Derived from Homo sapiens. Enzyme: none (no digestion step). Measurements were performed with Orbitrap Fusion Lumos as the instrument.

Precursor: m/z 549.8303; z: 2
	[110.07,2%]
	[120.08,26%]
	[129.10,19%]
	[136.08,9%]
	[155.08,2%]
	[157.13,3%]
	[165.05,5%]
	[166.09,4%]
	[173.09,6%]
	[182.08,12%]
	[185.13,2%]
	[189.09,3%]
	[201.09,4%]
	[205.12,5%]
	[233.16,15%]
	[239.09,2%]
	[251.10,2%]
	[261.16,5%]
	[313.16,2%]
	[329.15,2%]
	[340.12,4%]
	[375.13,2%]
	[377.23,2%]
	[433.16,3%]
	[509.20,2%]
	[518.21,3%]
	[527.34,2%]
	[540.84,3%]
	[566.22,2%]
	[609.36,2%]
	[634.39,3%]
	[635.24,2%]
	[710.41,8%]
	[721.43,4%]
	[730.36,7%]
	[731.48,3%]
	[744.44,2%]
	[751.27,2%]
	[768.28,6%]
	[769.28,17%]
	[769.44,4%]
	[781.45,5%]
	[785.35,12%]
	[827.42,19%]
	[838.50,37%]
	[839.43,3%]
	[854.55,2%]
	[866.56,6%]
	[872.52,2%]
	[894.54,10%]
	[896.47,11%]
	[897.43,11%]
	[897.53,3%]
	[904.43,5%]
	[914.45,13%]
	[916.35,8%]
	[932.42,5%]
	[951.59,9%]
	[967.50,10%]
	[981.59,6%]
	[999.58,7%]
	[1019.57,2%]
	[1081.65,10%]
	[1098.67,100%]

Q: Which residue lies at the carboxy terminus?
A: V, that is, valine.

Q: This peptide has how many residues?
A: The peptide is 9 residues long.

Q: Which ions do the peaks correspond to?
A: 205.12 y2+; 609.36 y5+; 710.41 y6+; 838.50 y7+; 951.59 y8+; 261.16 b2+; 731.48 b6+; 894.54 b7+; 981.59 b8+; 233.16 a2+; 540.84 precursor-H2O++; 120.08 Imm-F; 136.08 Imm-Y

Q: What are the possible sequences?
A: FLKTKIYSV (confidence 99%)